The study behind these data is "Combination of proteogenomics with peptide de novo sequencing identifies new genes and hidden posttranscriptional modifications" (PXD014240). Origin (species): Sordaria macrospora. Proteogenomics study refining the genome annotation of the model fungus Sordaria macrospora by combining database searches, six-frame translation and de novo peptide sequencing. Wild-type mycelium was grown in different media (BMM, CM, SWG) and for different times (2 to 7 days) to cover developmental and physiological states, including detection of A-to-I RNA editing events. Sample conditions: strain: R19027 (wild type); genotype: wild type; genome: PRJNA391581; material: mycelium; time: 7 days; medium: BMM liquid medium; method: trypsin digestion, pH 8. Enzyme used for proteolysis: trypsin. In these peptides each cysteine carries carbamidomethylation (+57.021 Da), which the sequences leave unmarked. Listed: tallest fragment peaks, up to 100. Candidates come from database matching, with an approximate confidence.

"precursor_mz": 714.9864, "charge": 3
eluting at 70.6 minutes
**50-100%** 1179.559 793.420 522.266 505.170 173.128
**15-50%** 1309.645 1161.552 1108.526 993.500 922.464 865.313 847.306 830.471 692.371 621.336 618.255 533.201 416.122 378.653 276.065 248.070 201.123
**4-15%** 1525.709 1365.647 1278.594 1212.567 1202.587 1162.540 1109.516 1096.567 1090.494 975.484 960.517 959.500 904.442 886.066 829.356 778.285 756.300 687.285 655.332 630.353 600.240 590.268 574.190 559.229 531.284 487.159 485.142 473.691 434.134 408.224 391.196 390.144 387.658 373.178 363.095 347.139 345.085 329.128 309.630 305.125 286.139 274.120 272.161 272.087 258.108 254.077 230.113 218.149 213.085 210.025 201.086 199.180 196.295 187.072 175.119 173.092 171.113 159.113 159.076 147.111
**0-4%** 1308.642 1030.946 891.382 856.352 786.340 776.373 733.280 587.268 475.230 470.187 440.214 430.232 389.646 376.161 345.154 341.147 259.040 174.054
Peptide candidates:
1) DCSAAICSVADAETAVNW(kyn)AK (confidence 0.90)
Formula: C87H139N25O34S2
Monoisotopic mass: 2141.9358 Da
Error: +0.7 ppm
Intensity explained: 66%
Bond coverage: 18 of 19
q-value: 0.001
Protein match: CFEM domain-containing protein (SMACR_07261, A0A8S8ZM81)
Protein positions: 65-84
Taxon: Sordaria macrospora
Measured neutral mass: 2141.937 Da
Peaks accounted for:
147.111 y1
159.076 internal-SA
171.113 internal-VA
173.092 internal-TA
187.072 internal-AD
201.086 internal-AE
201.123 y2-NH3
218.149 y2
230.113 internal-SAA
248.070 a2
258.108 internal-ADA
272.161 internal-TAV
274.120 internal-IC
276.065 b2
286.139 internal-VAD
305.125 internal-NW(kyn)
329.128 internal-CSV-H2O
345.085 b3-H2O
347.139 internal-CSV
363.095 b3
376.161 internal-NW(kyn)A
390.144 internal-CSAA
391.196 y3-NH3
408.224 y3
416.122 b4-H2O
434.134 b4
475.230 internal-AVNW(kyn)
487.159 b5-H2O
505.170 b5
522.266 y4
600.240 b6-H2O
618.255 b6
621.336 y5
692.371 y6
778.285 b7
793.420 y7
847.306 b8-H2O
865.313 b8
904.442 y8-H2O
922.464 y8
975.484 y9-H2O
993.500 y9
1108.526 y10
1161.552 y11-H2O
1162.540 y11-NH3
1179.559 y11
1525.709 y14